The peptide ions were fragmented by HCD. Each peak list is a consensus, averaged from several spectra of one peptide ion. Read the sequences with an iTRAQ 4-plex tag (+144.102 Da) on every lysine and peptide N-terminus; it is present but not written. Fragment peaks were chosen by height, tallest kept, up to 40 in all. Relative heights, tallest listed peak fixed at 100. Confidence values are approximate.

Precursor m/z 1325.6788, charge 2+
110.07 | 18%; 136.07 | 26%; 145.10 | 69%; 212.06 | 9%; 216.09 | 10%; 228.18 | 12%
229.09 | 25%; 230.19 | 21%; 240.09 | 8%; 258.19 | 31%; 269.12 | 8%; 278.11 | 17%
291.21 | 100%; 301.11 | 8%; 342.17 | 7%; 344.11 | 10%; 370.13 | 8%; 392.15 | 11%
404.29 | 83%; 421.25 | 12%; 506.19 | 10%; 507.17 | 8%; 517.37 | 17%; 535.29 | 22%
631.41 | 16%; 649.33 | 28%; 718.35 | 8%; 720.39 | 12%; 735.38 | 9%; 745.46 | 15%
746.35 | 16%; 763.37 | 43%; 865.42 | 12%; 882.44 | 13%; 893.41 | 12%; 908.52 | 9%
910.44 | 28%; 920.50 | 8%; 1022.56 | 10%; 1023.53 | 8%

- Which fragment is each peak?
  y1 291.21 | y2 404.29 | y3 517.37 | y4 631.41 | y5 745.46 | y6 908.52 | y7 1022.56 | b1 258.19 | b2 421.25 | b3 535.29 | b4 649.33 | b5 763.37 | b6 910.44 | b5-NH3 746.35 | b6-NH3 893.41 | a1 230.19 | a5 735.38 | a6 882.44 | internal NN 229.09 | internal YN 278.11 | internal INN 342.17 | internal NND 344.11 | internal YNN 392.15 | internal YNNN 506.19 | internal NNDY 507.17 | immonium Y 136.07 | tag ion 145.10

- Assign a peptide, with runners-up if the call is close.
  1. IYNNNFINNDYVNYNNILK 0.99

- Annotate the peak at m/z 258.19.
  m/z 258.19 is assigned as b1, that is, the first residue (I), charge 1+.

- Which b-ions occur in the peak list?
  b1, b2, b3, b4, b5 and b6.

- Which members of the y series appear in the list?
  y1, y2, y3, y4, y5, y6 and y7.